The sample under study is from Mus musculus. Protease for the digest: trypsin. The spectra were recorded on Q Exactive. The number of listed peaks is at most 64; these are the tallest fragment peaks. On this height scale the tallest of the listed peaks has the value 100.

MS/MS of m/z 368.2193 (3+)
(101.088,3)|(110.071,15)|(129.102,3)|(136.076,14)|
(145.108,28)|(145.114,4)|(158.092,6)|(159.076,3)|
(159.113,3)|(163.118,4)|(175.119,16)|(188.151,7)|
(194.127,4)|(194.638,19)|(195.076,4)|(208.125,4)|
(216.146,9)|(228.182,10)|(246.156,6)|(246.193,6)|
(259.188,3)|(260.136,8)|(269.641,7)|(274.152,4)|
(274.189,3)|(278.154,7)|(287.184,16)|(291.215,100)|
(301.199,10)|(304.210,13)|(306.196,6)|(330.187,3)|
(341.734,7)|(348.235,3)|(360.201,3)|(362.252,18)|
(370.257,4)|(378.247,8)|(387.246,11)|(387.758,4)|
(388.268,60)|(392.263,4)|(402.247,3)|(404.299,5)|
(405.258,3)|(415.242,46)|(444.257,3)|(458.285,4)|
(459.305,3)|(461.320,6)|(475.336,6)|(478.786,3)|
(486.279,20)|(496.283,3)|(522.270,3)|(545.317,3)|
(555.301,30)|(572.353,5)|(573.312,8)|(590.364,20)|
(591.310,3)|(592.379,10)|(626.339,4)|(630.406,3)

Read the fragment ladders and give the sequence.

The neutral mass of the precursor (m/z 368.2193, 3+) is 1101.636 Da.

y ions in order from the C-terminus, measured from water plus a proton (19.018):
y1 291.215: +272.197 = K(+144.10)
y2 388.268: +97.053 = P
y3 459.305: +71.037 = A
What is left from the last y ion to MH+: 643.34 = a gap, not read here

Beginning at a proton (1.007), read the b ions from the N-terminus:
b1 216.146: +215.139 = A with the terminal +144.10
b2 287.184: +71.038 = A
b3 415.242: +128.058 = Q
b4 486.279: +71.037 = A
b5 573.312: +87.033 = S

The complement of y 459.305 lies 71.03 from b 573.312: A

[iTRAQ4plex]-AAQASAAPK[iTRAQ4plex] matches; calculated mass 1101.639 Da.

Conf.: confident
Marked peaks:
y_1: 291.215
y_2: 388.268
y_2^2: 194.638
y_3: 459.305
y_8^2: 444.257
b_1: 216.146
b_2: 287.184
b_3: 415.242
b_4: 486.279
b_5: 573.312
y_1-NH3: 274.189
y_2-H2O: 370.257
b_5-H2O: 555.301
b_6-H2O: 626.339
a_1: 188.151
a_2: 259.188
a_3: 387.246
a_4: 458.285
a_5: 545.317
AS internal: 159.076
intact tag: 145.108